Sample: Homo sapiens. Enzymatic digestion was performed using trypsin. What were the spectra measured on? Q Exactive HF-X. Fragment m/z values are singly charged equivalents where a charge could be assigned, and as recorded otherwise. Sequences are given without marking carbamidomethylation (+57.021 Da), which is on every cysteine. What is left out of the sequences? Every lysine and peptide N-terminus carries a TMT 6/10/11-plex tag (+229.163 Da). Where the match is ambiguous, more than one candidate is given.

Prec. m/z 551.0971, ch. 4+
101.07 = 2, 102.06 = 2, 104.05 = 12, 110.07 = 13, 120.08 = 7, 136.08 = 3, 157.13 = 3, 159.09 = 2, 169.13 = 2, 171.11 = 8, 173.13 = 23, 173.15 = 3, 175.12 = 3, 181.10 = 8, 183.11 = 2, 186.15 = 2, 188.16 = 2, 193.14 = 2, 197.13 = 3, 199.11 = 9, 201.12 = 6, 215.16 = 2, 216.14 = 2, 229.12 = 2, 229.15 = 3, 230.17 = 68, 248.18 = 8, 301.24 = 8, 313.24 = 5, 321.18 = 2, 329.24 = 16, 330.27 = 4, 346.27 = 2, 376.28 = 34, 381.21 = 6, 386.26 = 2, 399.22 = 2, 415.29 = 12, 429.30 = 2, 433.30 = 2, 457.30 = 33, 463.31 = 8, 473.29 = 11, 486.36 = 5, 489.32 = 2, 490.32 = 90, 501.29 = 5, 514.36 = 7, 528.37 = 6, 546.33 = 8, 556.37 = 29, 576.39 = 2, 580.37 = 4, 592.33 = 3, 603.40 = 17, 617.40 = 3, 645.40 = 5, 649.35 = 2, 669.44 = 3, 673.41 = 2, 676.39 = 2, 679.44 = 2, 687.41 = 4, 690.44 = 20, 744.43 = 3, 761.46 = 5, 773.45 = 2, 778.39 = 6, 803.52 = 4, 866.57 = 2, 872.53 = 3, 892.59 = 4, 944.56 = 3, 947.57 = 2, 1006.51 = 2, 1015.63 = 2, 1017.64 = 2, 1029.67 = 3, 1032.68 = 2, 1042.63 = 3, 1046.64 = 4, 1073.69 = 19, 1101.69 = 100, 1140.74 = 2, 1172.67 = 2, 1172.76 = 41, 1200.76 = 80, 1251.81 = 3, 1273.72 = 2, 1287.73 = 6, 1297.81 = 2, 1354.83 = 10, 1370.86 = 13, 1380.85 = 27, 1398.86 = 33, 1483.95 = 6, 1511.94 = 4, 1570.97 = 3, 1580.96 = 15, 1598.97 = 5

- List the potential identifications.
  VQVMGKVPTISINK (very high, 99%)

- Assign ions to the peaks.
  376.28 y_1; 490.32 y_2; 603.40 y_3; 690.44 y_4; 803.52 y_5; 329.24 b_1; 457.30 b_2; 556.37 b_3; 687.41 b_4; 744.43 b_5; 1101.69 b_6; 1200.76 b_7; 1297.81 b_8; 1398.86 b_9; 1511.94 b_10; 1598.97 b_11; 473.29 y_2-NH3; 673.41 y_4-NH3; 1380.85 b_9-H2O; 1580.96 b_11-H2O; 301.24 a_1; 429.30 a_2; 528.37 a_3; 1073.69 a_6; 1172.76 a_7; 1370.86 a_9; 1483.95 a_10; 1570.97 a_11; 169.13 internal VP-CO; 171.11 internal PT-CO; 173.13 internal IS-CO; 181.10 internal PT-H2O; 183.11 internal IS-H2O; 197.13 internal VP; 199.11 internal PT; 201.12 internal IS; 399.22 internal PTIS; 415.29 internal GK; 514.36 internal GKV; 546.33 internal MGK; 645.40 internal VMGK; 101.07 imm Q; 104.05 imm M; 230.17 whole tag

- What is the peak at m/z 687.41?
  That's b_4 at m/z 687.41, in other words the first 4 residues (VQVM), charge 1+.